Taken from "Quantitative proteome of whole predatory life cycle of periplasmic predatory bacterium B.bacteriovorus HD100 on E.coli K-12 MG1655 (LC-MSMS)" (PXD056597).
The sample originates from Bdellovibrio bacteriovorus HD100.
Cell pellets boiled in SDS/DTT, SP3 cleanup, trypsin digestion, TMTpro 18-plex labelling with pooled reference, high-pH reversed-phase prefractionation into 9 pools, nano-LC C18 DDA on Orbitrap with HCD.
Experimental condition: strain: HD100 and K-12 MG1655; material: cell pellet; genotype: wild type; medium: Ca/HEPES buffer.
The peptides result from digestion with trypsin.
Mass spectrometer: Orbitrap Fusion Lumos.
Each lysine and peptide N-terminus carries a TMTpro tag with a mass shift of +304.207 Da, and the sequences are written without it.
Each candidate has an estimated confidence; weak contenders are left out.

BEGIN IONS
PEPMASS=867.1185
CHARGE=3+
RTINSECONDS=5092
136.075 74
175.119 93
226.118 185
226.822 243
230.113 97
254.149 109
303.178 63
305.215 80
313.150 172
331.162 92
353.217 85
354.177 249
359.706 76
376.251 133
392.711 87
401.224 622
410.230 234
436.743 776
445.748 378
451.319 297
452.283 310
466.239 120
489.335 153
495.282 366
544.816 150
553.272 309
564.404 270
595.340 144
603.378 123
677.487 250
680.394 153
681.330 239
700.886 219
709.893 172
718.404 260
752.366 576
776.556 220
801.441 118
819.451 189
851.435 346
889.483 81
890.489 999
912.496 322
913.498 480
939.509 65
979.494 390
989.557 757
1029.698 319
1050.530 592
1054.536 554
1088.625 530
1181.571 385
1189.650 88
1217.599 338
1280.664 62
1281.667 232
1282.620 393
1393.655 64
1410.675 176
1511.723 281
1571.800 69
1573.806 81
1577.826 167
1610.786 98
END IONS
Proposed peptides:
* ALNDTAVVTQTMAQVAQSYQR - 0.99
Formula: C104[13C]7H184N30[15N]2O37S | Calculated monoisotopic mass: 2598.3396 Da | Precursor error: -2.3 ppm | Share of listed intensity explained: 48% | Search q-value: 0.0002 | Taxon: Bdellovibrio bacteriovorus
Peak annotations:
m/z 136.075: immonium Y
m/z 175.119: y1
m/z 230.113: internal-TQ
m/z 303.178: y2
m/z 305.215: intact tag
m/z 313.150: internal-TQT-H2O
m/z 331.162: internal-TQT
m/z 376.251: b1
m/z 466.239: y3
m/z 489.335: b2
m/z 553.272: y4
m/z 603.378: b3
m/z 681.330: y5
m/z 718.404: b4
m/z 752.366: y6
m/z 801.441: b5-H2O
m/z 819.451: b5
m/z 851.435: y7
m/z 890.489: b6
m/z 979.494: y8
m/z 989.557: b7
m/z 1050.530: y9
m/z 1088.625: b8
m/z 1181.571: y10
m/z 1282.620: y11
m/z 1393.655: y12-NH3
m/z 1410.675: y12
m/z 1511.723: y13
m/z 1610.786: y14